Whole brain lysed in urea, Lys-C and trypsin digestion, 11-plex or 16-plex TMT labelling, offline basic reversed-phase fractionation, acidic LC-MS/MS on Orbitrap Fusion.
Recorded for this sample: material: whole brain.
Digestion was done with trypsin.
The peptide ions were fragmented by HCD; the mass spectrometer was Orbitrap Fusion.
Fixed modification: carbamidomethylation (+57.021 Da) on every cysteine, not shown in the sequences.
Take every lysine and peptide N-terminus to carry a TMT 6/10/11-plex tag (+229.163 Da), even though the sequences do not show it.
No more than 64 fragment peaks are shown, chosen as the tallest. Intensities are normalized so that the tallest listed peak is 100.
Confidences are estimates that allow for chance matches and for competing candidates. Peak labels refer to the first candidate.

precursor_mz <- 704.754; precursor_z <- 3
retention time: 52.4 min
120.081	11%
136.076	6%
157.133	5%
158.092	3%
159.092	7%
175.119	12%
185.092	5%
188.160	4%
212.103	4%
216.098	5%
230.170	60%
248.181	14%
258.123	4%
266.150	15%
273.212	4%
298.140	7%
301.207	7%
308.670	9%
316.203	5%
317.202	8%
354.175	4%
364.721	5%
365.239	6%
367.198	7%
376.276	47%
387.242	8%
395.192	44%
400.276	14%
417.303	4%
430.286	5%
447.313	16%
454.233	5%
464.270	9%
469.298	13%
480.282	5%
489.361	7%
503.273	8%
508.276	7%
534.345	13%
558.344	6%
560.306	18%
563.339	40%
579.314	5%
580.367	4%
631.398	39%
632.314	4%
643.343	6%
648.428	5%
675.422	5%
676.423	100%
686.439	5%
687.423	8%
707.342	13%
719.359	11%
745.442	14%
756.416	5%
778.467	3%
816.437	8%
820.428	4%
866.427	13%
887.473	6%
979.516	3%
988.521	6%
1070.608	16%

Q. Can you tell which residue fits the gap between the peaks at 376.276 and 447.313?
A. The separation is 71.037, consistent with alanine (A) at residue mass 71.037.

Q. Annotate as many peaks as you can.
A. [(120.081, "Imm-F"), (185.092, "int(PS)"), (212.103, "int(NP)"), (230.170, "tag ion"), (266.150, "int(PPA)"), (298.140, "int(PAE)"), (316.203, "y_4^2"), (317.202, "b_1"), (376.276, "y_1"), (395.192, "int(PPAE)"), (430.286, "y_2-17"), (447.313, "y_2"), (464.270, "b_2"), (508.276, "int(PPAEL)"), (534.345, "y_3"), (563.339, "b_3"), (579.314, "int(PPAELA)"), (631.398, "y_4"), (648.428, "a_4"), (676.423, "b_4"), (745.442, "y_5"), (1070.608, "b_8")]

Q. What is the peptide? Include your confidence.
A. SFVIPPAELAINPSAK
Posterior probability: 99%
Likely co-fragmented peptide: AVCM[Oxidation]LSNTTAIAEAWAR (3+), giving y_1 175.119, b_2 400.276, y_4 503.273, b_3 560.306, y_5 632.314, b_4 707.342, y_7 816.437, b_5 820.428, y_8 887.473, y_9 988.521